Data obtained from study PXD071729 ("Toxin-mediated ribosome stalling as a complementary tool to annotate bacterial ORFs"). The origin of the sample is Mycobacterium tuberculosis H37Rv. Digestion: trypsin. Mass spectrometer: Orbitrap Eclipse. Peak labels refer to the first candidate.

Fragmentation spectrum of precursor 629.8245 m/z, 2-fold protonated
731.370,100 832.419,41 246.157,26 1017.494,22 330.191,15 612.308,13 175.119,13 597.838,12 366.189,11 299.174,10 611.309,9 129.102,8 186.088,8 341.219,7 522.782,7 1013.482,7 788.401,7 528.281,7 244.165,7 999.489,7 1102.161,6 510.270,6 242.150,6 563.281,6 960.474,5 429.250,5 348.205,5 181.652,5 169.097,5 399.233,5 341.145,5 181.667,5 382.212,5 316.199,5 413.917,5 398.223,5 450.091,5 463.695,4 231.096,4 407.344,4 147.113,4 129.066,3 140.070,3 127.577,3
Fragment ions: y1 at 175.119 | y2 at 246.157 | y5 at 563.281 | y7 at 731.370 | y7^2 at 366.189 | y8 at 832.419 | y9 at 960.474 | y10 at 1017.494 | b2 at 129.066 | b3 at 242.150 | b4 at 299.174 | b6 at 528.281 | b11 at 1013.482 | y10-18 at 999.489 | b6-18 at 510.270 | internal PA at 169.097 | internal GQ at 186.088
Top candidate: AGLGQTPATTDAR, probability 0.99
Chemical formula: C51H87N17O20
Calculated mass: 1257.6313 Da
Precursor error: +2.5 ppm
Matched intensity: 63%
Protein match: Peptidoglycan-binding protein ArfA (arfA, P9WIU5)
Location: 5-17
Measured neutral mass: 1257.634 Da